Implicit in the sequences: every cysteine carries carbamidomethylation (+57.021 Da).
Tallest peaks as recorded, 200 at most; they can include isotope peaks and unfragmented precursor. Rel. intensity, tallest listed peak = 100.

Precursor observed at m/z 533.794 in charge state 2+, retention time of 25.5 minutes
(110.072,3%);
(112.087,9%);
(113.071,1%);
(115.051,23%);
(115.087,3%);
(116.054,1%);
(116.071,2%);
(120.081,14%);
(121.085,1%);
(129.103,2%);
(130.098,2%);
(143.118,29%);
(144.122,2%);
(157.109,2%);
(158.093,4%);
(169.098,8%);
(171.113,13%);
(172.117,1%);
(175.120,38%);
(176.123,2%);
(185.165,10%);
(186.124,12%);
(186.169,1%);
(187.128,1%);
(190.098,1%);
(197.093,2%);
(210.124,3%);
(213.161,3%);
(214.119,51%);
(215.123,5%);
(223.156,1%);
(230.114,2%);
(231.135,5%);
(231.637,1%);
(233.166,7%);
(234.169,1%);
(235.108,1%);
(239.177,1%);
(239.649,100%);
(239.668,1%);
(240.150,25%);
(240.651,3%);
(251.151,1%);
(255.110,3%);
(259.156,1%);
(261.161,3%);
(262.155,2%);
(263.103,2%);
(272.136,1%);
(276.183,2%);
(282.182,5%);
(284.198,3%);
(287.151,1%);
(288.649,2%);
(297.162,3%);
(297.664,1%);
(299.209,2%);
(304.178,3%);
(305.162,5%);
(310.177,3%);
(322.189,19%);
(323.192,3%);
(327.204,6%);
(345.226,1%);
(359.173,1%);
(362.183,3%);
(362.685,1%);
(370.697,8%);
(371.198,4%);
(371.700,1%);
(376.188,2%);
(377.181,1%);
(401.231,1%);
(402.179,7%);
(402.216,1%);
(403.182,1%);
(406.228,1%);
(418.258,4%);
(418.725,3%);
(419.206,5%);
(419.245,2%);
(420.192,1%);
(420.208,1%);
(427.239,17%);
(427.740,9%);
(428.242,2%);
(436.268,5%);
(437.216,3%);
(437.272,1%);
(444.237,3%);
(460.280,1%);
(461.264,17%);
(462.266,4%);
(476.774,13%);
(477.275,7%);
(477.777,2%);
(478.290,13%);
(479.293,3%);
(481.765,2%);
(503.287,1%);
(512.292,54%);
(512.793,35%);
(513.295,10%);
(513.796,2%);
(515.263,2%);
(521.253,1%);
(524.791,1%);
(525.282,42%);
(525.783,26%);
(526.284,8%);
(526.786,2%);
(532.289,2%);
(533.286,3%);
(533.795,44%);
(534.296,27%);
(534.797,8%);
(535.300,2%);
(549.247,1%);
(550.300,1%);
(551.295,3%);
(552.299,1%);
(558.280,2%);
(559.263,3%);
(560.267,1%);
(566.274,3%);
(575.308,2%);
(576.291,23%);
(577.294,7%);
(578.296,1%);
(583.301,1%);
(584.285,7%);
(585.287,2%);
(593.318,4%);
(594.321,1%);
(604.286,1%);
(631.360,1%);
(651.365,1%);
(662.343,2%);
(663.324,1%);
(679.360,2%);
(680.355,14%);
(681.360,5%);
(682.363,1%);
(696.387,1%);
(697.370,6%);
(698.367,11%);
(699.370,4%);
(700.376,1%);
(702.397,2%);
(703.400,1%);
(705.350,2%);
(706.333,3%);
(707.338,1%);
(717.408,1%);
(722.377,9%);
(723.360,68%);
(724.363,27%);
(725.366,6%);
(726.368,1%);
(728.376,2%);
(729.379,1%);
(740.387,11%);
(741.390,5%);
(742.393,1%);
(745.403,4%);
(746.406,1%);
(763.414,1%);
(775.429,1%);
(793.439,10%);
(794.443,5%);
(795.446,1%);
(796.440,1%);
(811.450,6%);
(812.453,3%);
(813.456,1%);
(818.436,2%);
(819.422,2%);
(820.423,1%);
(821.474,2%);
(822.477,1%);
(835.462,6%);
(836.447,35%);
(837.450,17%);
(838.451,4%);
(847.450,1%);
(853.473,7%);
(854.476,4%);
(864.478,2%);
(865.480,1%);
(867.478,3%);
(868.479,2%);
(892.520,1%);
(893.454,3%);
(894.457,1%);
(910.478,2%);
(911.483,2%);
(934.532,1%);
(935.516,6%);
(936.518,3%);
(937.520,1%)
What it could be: {"(carb)-AVIFDRFR": 0.99}
PTMs: carbamylation on the N-terminus
Molecular formula: C49H75N15O12
Protein: Prohibitin 1 (PHB1, P35232)
Position in protein: 36-43
Taxon: Homo sapiens
Peak assignments:
  723.36 y5-NH3
  214.12 b2
  533.80 precursor(2+)
  525.28 precursor-NH3(2+)
  175.12 y1
  836.45 y6-NH3
  534.30 precursor(2+) 13C
  724.36 y5-NH3 13C
  525.78 precursor-NH3(2+) 13C
  576.29 y4-NH3
  115.05 b1
  322.19 y2
  837.45 y6-NH3 13C
  461.26 y3-NH3
  427.24 y6(2+)
  120.08 imm F
  478.29 y3
  476.77 y7(2+)
  186.12 a2
  740.39 y5
  185.17 int VI-CO
  722.38 y5-H2O
  112.09 imm R-NH3
  427.74 y6(2+) 13C
  534.80 precursor(2+) 13C2
  526.28 precursor-NH3(2+) 13C2
  370.70 y5(2+)
  477.28 y7(2+) 13C
  577.29 y4-NH3 13C
  853.47 y6
  233.17 int IF-CO
  935.52 y7-NH3
  327.20 b3
  835.46 y6-H2O
  725.37 y5-NH3 13C2
  305.16 y2-NH3
  419.21 int FDR
  215.12 b2 13C
  741.39 y5 13C
  838.45 y6-NH3 13C2
  745.40 b6
  371.20 y5(2+) 13C
  158.09 y1-NH3
  593.32 y4
  854.48 y6 13C
  462.27 y3-NH3 13C
  936.52 y7-NH3 13C
  261.16 int IF
  213.16 int VI
  479.29 y3 13C
  304.18 y2-H2O
  323.19 y2 13C
  418.73 y6-NH3(2+)
  297.16 y4(2+)
  362.18 y5-NH3(2+)
  566.27 int FDRF
  532.29 int IFDR
  157.11 y1-H2O
  176.12 y1 13C
  376.19 int IFD
  575.31 y4-H2O
  428.24 y6(2+) 13C2
  477.78 y7(2+) 13C2
  526.79 precursor-NH3(2+) 13C3
  728.38 b6-NH3
  535.30 precursor(2+) 13C3
  263.10 int FD
  288.65 y4-NH3(2+)
  299.21 a3
  746.41 b6 13C
  578.30 y4-NH3 13C2
  272.14 int DR
  186.17 int VI-CO 13C
  362.69 y5-NH3(2+) 13C
  594.32 y4 13C
  121.09 imm F 13C
  187.13 a2 13C
  717.41 a6
  726.37 y5-NH3 13C3
  420.21 int FDR 13C
  234.17 int IF-CO 13C
  116.05 b1 13C
  524.79 precursor-H2O(2+)
  460.28 y3-H2O
  742.39 y5 13C2
  934.53 y7-H2O
  235.11 int FD-CO
  937.52 y7-NH3 13C2
  729.38 b6-NH3 13C
  371.70 y5(2+) 13C2
  297.66 y4(2+) 13C

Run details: Sample: Homo sapiens. Sample details: clinical group: histologically normal; time: fetal; material: ovary; extract: basic reversed-phase peptide fractionation; method: basic reversed-phase fractionation, LTQ Orbitrap Velos; fraction: 13. The proteins underwent trypsin digestion. How were the ions fragmented? By HCD.